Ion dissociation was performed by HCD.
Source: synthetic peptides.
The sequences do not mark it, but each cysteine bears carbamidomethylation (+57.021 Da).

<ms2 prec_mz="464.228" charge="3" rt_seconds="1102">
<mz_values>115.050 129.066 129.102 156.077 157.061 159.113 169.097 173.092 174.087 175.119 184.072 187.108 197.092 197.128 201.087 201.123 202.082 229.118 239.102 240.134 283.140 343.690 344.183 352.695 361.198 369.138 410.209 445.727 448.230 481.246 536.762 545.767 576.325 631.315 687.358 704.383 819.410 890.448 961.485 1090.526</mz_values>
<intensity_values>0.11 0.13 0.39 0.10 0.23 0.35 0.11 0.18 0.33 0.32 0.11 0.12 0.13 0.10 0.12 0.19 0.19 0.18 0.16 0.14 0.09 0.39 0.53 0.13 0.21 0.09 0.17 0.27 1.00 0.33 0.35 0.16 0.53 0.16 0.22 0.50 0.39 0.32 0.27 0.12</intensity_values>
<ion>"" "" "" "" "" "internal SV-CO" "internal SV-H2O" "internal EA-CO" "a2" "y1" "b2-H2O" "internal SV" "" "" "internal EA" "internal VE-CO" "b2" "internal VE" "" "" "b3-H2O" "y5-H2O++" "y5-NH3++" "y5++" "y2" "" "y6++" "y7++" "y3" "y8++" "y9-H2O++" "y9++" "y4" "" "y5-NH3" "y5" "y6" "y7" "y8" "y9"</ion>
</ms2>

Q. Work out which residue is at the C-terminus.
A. Arginine (R).

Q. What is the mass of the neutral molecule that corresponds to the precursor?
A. (m/z − 1.00728) × 3 = 1389.662 Da.

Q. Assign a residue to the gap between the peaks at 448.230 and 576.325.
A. The match is lysine (K): gap 128.095, residue mass 128.095.

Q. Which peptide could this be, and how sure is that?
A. NSVEAADQKSWR (prob. 99%)

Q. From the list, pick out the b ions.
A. b2.

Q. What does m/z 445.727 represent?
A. m/z 445.727 is assigned as y7++, that is, the last 7 residues (ADQKSWR), charge 2+.